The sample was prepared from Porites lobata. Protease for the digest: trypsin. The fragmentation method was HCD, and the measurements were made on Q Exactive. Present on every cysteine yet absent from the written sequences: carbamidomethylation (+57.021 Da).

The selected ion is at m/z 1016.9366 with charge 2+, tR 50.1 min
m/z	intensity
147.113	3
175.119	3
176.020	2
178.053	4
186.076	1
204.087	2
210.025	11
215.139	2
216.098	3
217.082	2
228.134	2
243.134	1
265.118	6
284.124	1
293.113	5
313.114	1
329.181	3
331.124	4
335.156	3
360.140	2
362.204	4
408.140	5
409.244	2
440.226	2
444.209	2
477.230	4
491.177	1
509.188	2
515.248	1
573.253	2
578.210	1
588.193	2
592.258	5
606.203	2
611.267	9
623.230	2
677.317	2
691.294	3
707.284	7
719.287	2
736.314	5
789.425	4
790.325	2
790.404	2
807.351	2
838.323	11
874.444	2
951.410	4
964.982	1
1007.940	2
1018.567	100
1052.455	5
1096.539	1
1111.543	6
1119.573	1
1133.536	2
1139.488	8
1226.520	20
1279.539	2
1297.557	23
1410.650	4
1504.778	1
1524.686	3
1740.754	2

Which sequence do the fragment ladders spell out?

The precursor is at m/z 1016.9366, its charge is 2+, and its neutral mass is 2031.859 Da.

y series, C-terminal residue first, counted from water plus a proton (19.018):
y1 147.113: +128.095 = K
y3 362.204: +215.091 = a gap, perhaps N + T, or Q + S
y4 477.230: +115.026 = D
y5 592.258: +115.028 = D
y6 707.284: +115.026 = D
y7 838.323: +131.039 = M
y8 951.410: +113.087 = L/I
y9 1052.455: +101.045 = T
y10 1139.488: +87.033 = S
y11 1226.520: +87.032 = S
y12 1297.557: +71.037 = A
y13 1410.650: +113.093 = L/I
y14 1524.686: +114.036 = N
y16 1740.754: +216.068 = a gap, perhaps D + T, or E + S
The last y ion falls 292.11 short of MH+, which corresponds to a gap, perhaps E + Y

The b-ion series, read from the N-terminus, with a start of 1.007 (one proton):
b2 293.113: +292.106 = a gap, perhaps E + Y
b3 408.140: +115.027 = D
b4 509.188: +101.048 = T
b5 623.230: +114.042 = N
b6 736.314: +113.084 = L/I
b7 807.351: +71.037 = A

So far the sequence reads [292.106]DTNLASSTLMDDD[215.091]K, with masses in place of the unread parts. L stands for leucine or isoleucine, which have the same mass.

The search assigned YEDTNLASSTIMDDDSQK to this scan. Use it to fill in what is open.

YE accounts for the 292.106 gap (calc. 292.106).
SQ accounts for the 215.091 gap (calc. 215.091).
Total: 2031.858 Da calculated, 2031.859 Da from the precursor.

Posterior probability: 99%
Interpreted peaks:
147.113  y1
215.139  int. TI
216.098  int. TN
217.082  int. DT
228.134  int. NL
265.118  a2
293.113  b2
313.114  int. DTN-H2O
329.181  int. TNL
331.124  int. DTN
362.204  y3
408.140  b3
444.209  int. DTNL
477.230  y4
491.177  b4-H2O
509.188  b4
592.258  y5
606.203  b5-NH3
623.230  b5
707.284  y6
719.287  b6-NH3
736.314  b6
790.325  b7-NH3
807.351  b7
838.323  y7
951.410  y8
1007.940  p-H2O²⁺
1052.455  y9
1139.488  y10
1226.520  y11
1279.539  y12-H2O
1297.557  y12
1410.650  y13
1524.686  y14
1740.754  y16